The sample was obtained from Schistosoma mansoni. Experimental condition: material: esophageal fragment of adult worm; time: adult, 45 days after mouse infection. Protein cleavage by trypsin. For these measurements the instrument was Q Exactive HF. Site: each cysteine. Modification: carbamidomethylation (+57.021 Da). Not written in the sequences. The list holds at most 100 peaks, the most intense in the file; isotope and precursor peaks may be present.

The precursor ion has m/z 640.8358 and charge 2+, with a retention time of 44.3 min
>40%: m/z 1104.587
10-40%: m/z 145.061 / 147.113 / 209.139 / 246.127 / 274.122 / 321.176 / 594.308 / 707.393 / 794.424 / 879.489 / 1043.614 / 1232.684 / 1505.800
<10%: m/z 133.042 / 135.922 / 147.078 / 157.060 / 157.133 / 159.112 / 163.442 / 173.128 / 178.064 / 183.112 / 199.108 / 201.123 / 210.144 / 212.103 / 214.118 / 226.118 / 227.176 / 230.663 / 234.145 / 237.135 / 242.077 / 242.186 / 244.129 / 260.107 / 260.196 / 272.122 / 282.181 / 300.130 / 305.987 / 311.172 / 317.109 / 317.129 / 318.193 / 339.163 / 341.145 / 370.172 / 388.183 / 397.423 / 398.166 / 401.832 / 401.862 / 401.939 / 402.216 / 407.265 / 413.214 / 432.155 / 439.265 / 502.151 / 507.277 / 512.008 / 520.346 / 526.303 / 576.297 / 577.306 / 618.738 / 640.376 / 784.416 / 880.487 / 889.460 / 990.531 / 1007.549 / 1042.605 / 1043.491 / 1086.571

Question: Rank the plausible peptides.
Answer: LCQSNSAIFLK [99%]

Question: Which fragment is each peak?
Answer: 133.042 Imm-C(cam); 147.113 y1+; 242.186 y2-H2O+; 246.127 a2+; 260.196 y2+; 274.122 b2+; 407.265 y3+; 520.346 y4+; 879.489 y8+; 880.487 y8+ isotope; 990.531 y9-NH3+; 1007.549 y9+